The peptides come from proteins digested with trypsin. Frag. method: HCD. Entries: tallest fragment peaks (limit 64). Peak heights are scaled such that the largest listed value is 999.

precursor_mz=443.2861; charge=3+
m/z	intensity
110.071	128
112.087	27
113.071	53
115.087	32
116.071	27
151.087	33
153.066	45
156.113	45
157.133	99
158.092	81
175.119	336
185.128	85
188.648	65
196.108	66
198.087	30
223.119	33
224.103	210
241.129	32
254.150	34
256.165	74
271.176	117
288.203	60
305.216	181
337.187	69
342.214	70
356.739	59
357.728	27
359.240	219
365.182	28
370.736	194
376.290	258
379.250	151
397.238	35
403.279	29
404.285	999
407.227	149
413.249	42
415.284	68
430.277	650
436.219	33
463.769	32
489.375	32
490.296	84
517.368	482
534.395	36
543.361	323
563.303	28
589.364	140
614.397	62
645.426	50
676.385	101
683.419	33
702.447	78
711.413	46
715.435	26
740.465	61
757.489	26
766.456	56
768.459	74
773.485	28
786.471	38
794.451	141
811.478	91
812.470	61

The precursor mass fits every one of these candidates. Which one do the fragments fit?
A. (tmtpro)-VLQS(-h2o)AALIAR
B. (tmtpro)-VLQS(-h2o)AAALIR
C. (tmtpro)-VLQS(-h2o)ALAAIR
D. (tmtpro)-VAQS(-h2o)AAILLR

(C)
Matched b and y ions by option: 10 for A, 10 for B, 12 for C and 3 for D.

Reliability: fairly high, 90%
Fragment matches: y(1) +R 175.119; y(2) +I 288.203; y(3) +A 359.240; y(4) +A 430.277; y(5) +L 543.361; y(6) +A 614.397; y(7) +S(-h2o) 683.419; y(7)(2+) 342.214; y(8) +Q 811.478; b(1) +(tmtpro)-V 404.285; b(2) +L 517.368; b(3) +Q 645.426; y(1)-NH3 158.092; y(2)-NH3 271.176; y(4)-NH3 413.249; y(8)-NH3 794.451; y(8)-H2O(2+) 397.238; b(5)-NH3 768.459; a(1) 376.290; a(2) 489.375; internal AL-CO 157.133; internal AL 185.128; internal QS(-h2o) 198.087; internal S(-h2o)AL 254.150; internal ALA 256.165; Imm-R-NH3 112.087; tag ion 305.216